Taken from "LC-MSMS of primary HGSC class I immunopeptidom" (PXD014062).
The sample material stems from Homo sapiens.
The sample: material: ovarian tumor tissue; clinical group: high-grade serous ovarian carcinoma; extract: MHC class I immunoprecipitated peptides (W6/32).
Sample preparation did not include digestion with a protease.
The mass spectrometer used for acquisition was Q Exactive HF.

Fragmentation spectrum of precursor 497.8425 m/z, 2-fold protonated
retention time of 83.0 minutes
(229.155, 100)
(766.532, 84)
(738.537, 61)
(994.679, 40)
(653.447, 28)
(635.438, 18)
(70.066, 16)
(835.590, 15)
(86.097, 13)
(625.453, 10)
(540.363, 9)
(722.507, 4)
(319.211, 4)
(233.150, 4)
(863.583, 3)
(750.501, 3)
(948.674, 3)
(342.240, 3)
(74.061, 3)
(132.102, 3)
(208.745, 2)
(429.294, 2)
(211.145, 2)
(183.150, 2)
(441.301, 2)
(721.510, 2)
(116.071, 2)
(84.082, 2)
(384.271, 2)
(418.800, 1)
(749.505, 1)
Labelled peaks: 70.066 imm P, 84.082 imm K-NH3, 86.097 imm L/I, 132.102 y1, 211.145 y2-H2O, 229.155 y2, 342.240 y3, 384.271 y7++, 540.363 b5, 625.453 a6, 635.438 b6-H2O, 653.447 b6, 738.537 a7, 749.505 b7-NH3, 766.532 b7, 835.590 a8, 863.583 b8, 994.679 precursor
Hits:
* RALAKLLPL (60%)
* AALKRLLPI (40%)